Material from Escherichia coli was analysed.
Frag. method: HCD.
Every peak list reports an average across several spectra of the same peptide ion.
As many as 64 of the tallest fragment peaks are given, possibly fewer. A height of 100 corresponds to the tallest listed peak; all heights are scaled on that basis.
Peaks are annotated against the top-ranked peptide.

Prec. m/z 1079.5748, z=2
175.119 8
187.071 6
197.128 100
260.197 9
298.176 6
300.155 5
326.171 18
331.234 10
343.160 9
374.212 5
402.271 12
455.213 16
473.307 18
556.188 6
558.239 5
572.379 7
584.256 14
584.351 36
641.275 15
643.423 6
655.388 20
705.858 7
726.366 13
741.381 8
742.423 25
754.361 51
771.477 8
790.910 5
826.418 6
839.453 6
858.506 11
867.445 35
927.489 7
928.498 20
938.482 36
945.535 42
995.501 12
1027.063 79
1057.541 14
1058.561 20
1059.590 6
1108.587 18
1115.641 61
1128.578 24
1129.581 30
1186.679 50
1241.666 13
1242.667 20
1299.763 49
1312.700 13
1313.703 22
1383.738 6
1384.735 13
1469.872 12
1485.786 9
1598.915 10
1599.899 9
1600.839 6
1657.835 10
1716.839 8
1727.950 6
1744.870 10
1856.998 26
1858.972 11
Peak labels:
m/z 260.197: y2
m/z 300.155: int. EGI
m/z 331.234: y3
m/z 402.271: y4
m/z 473.307: y5
m/z 572.379: y6
m/z 771.477: y9
m/z 858.506: y10
m/z 945.535: y11
m/z 1115.641: y13
m/z 1186.679: y14
m/z 1299.763: y15
m/z 1469.872: y17
m/z 1598.915: y18
m/z 1599.899: y18 13C
m/z 1727.950: y19
m/z 1856.998: y20
Sequence: LM(+57.02)EEEGILAGISSGAAVAAALK - 0.90
Intensity explained: 29% | Bond coverage: 15 of 21 | Residues the ladder does not order: L1-M2, G6-I7, G10-I11, G14-A16, L21-K22